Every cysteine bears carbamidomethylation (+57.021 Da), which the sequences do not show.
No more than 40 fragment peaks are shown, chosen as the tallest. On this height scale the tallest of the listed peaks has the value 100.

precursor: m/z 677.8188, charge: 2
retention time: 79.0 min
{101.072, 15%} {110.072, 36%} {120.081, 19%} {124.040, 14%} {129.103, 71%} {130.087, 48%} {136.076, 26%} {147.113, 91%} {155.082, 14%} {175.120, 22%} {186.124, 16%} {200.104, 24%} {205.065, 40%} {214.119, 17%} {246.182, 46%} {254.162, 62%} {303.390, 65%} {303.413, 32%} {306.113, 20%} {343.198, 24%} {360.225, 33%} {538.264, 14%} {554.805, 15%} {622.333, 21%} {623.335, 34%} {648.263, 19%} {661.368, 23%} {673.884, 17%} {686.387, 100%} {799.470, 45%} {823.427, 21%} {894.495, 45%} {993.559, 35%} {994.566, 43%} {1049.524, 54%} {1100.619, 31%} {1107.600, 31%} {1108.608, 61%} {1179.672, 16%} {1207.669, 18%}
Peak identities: y(1) = 147.113, y(2) = 246.182, y(7) = 823.427, y(9) = 1049.524, b(2) = 205.065, b(3) = 306.113, y(1)-H2O = 129.103, y(1)-NH3 = 130.087, imm F = 120.081
Top candidate: GM[Oxidation]TPEEATEFVK
ID confidence: high, 99%
Mods: oxidation on M2; Elemental formula: C58H91N13O22S; Monoisotopic mass: 1353.6122 Da; Mass error: +8.0 ppm; Backbone bonds with an ion: 5 of 11; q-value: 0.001; Protein's organism: Drosophila melanogaster; Order not fixed by the main ion series: G1-M2, P4-E5, E6-F10

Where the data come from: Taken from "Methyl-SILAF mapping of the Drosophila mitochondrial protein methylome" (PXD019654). Biological source: Drosophila melanogaster. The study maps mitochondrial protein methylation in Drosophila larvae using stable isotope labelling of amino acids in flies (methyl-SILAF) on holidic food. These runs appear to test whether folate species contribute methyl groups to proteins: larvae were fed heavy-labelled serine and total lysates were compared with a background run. The sample was digested using trypsin. Tandem mass spectra were obtained by HCD.